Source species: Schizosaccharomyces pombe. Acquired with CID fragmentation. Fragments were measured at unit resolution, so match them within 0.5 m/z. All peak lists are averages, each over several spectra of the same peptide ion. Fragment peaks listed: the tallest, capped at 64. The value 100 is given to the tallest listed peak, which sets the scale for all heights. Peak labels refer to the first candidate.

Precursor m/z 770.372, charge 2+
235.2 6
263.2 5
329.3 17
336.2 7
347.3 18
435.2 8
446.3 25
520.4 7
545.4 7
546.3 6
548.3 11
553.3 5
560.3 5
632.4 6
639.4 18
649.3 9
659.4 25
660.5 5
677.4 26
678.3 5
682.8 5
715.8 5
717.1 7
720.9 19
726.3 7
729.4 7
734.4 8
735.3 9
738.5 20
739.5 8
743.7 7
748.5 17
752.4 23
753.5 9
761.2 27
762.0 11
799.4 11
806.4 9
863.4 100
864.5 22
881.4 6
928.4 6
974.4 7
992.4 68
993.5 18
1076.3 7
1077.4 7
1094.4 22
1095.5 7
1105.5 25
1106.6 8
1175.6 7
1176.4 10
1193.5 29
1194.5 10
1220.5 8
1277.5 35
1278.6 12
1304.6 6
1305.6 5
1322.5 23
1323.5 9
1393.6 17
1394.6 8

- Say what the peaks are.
  347.3 y3 +EAK; 446.3 y4 +V; 545.4 y5 +V; 659.4 y6 +N; 806.4 y7 +M[+15.9949]; 863.4 y8 +G; 992.4 y9 +E; 1105.5 y10 +L; 553.3 y10++; 1220.5 y11 +D; 1277.5 y12 +G; 639.4 y12++; 720.9 y13++ +Y; 263.2 b2 +VY; 435.2 b4 +GD; 548.3 b5 +L; 677.4 b6 +E; 734.4 b7 +G; 881.4 b8 +M[+15.9949]; 1094.4 b10 +NV; 1193.5 b11 +V; 1322.5 b12 +E; 1393.6 b13 +A; 329.3 y3-H2O; 974.4 y9-H2O; 1076.3 b10-H2O; 1175.6 b11-H2O; 1176.4 b11-NH3; 1304.6 b12-H2O; 235.2 a2; 520.4 a5; 649.3 a6; 761.2 precursor-H2O++; 660.5 y6 isotope; 678.3 b6 isotope; 864.5 y8 isotope; 993.5 y9 isotope; 1095.5 b10 isotope; 1106.6 y10 isotope; 1194.5 b11 isotope; 1278.6 y12 isotope; 1323.5 b12 isotope; 1394.6 b13 isotope

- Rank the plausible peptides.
  VYGDLEGM[+15.9949]NVVEAK [0.99]

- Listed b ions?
  b2, b4, b5, b6, b7, b8, b10, b11, b12 and b13.